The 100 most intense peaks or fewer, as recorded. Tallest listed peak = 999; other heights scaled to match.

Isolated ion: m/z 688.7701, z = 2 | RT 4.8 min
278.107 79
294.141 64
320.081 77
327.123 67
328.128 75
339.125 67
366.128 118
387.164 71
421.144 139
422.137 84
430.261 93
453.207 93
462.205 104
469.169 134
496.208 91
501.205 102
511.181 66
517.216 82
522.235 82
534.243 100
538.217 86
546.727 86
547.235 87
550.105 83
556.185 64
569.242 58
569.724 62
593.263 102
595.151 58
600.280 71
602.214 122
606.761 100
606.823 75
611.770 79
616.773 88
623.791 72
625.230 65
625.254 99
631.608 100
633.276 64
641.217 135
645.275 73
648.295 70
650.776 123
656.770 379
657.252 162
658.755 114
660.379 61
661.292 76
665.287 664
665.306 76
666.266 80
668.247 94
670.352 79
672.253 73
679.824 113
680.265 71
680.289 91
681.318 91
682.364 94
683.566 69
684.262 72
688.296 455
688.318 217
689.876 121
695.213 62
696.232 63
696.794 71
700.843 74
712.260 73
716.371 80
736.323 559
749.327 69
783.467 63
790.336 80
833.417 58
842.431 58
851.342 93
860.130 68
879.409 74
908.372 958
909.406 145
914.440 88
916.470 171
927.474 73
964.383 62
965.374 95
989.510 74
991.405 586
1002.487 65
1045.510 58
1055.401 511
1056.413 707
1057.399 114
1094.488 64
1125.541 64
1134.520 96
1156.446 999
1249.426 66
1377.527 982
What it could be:
1) [Carbamidomethyl]-YTM[Oxidation]GDAPDYDR (85%)
2) other (15%)
PTMs: carbamidomethylation on the N-terminus and oxidation on M3 | Mass error: -6.8 ppm | Explained intensity: 37% | Bonds covered: 7 of 10 | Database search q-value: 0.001 | Stretches of unproven order: P7-D8, Y9-R11
Fragment matches:
294.141 → a2
453.207 → y3
469.169 → b3
569.724 → y10-H2O^2
641.217 → b5
656.770 → precursor-CH4SO^2
665.287 → y5
680.265 → precursor-NH3^2
684.262 → a6
712.260 → b6
736.323 → y6
851.342 → y7
908.372 → y8
991.405 → y9-CH4SO
1055.401 → y9
1156.446 → y10

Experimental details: Organism(s): Mus musculus. The sample: method: nanoLC-MS/MS, timsTOF Pro. The protease used was trypsin.